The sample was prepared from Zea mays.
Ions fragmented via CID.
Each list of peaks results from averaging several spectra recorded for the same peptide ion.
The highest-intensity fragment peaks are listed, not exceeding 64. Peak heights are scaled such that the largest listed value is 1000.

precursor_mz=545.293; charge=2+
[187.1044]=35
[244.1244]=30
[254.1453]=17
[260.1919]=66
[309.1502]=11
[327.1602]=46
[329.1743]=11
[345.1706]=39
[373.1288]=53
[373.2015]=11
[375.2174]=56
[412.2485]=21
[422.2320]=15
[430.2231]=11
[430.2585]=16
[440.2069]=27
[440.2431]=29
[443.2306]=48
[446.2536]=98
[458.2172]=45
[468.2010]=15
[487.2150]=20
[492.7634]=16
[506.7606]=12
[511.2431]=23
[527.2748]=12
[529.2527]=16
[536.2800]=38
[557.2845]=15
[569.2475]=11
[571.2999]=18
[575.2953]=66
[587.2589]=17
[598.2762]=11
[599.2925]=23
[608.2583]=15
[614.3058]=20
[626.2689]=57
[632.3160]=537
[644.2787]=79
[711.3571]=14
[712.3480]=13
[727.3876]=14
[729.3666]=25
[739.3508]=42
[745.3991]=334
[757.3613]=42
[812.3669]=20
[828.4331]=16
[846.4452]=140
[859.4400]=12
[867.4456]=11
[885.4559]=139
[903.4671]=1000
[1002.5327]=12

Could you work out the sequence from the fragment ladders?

Precursor neutral mass is 1088.571 Da (m/z 545.293, charge state 2+).

y series read C-terminus first; origin at water plus a proton (19.018):
y2 260.1919: +241.1741 = a gap that could be K + L/I
y3 375.2174: +115.0255 = D
y4 446.2536: +71.0362 = A
y5 575.2953: +129.0417 = E
y6 632.3160: +57.0207 = G
y7 745.3991: +113.0831 = L/I
y8 846.4452: +101.0461 = T
y9 903.4671: +57.0219 = G
y10 1002.5327: +99.0656 = V
From the last y ion up to MH+: 87.05 = S

b series, N-terminal end first, starting from the mass of a proton (1.007):
b(n) 187.1044: +186.0971 = a gap that could be W, or S + V
b(n) 244.1244: +57.0200 = G
b(n) 345.1706: +101.0462 = T

Together the steps give SVGTLGEAD[241.1741 Da], with each open stretch written as its mass. Read L as L or I.

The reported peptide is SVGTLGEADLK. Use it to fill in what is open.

LK accounts for the 241.1741 gap (calc. 241.179).
The whole peptide comes to 1088.571 Da, against 1088.571 measured.

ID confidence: confident, 99%
Peak assignments: y2 260.1919, y3 375.2174, y4 446.2536, y5 575.2953, y6 632.3160, y7 745.3991, y7²⁺ 373.2015, y8 846.4452, y9 903.4671, y10 1002.5327, b2 187.1044, b3 244.1244, b4 345.1706, y5-H2O 557.2845, y6-H2O 614.3058, y7-H2O 727.3876, y8-H2O 828.4331, y9-H2O 885.4559, y9-H2O²⁺ 443.2306, y10-H2O²⁺ 492.7634, b4-H2O 327.1602, b5-H2O 440.2431, b9-H2O 812.3669, precursor-H2O²⁺ 536.2800, int(GTLG) 329.1743, int(GEAD) 373.1288